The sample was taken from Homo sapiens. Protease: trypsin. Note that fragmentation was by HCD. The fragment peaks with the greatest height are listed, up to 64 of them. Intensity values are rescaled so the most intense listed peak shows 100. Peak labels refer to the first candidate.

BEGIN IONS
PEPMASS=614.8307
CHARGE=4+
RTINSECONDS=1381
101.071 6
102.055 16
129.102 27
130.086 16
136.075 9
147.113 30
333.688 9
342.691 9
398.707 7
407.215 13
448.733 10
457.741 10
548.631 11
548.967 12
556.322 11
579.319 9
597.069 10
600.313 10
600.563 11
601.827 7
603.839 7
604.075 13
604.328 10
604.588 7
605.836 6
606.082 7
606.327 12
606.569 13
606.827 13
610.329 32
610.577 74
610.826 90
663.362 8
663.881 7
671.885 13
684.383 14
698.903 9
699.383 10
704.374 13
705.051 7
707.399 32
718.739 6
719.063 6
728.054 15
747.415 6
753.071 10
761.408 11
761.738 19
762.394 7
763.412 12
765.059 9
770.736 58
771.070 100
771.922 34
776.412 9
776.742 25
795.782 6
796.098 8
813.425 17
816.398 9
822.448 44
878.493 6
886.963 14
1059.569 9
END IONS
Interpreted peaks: 101.071: immonium Q | 102.055: immonium E | 129.102: y1-H2O | 130.086: y1-NH3 | 147.113: y1 | 333.688: b6-H2O^2 | 342.691: b6^2 | 398.707: b7-NH3^2 | 407.215: b7^2 | 448.733: b8-H2O^2 | 457.741: b8^2 | 548.631: y15^3 | 548.967: y15^3 M+1 | 556.322: b5 | 597.069: y21^4 | 606.327: y11-H2O^2 | 606.827: y11-NH3^2 | 610.329: parent-H2O^4 | 610.577: parent-NH3^4 | 610.826: parent-NH3^4 M+1 | 663.362: y12-NH3^2 | 671.885: y12^2 | 684.383: b6 | 704.374: b19^3 | 707.399: y13^2 | 728.054: b20^3 | 753.071: y20^3 | 763.412: y14-NH3^2 | 770.736: b21^3 | 771.070: b21^3 M+1 | 771.922: y14^2 | 813.425: b7 | 822.448: y15^2 | 886.963: y16^2
Hits: {"AQRLSQETEALGRSQGRLEAQK": "fairly high, 90%"}
PTMs: none | Calculated monoisotopic mass: 2455.2891 Da | Observed mass: 2455.294 Da